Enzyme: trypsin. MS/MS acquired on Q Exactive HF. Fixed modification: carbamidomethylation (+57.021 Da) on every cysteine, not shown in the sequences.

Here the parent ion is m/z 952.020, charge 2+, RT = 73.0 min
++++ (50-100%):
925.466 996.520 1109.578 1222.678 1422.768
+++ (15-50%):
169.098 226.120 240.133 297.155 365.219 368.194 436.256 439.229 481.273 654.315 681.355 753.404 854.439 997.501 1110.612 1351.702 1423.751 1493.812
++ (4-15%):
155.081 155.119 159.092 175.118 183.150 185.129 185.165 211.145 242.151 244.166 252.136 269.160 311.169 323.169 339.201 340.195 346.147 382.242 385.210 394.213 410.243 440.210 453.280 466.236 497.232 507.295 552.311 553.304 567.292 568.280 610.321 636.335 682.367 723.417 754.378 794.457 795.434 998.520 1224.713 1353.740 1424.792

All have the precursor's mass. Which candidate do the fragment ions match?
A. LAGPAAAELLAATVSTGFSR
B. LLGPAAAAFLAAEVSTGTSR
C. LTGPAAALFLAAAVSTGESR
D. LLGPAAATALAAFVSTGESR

A
Count the b and y ions that match: 19 for A, 1 for B, 1 for C and 1 for D.

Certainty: 99%
Explained peaks: 155.081 internal GP, 169.098 internal PA, 175.118 y1, 185.129 b2, 226.120 internal AGP, 240.133 internal PAA, 242.151 b3, 297.155 internal AGPA, 311.169 internal PAAA, 339.201 b4, 382.242 a5, 385.210 internal AAEL, 410.243 b5, 440.210 internal PAAAE, 453.280 a6, 466.236 y4, 481.273 b6, 552.311 b7, 567.292 y5, 654.315 y6, 681.355 b8, 854.439 y8, 925.466 y9, 996.520 y10, 1109.578 y11, 1222.678 y12, 1351.702 y13, 1422.768 y14, 1493.812 y15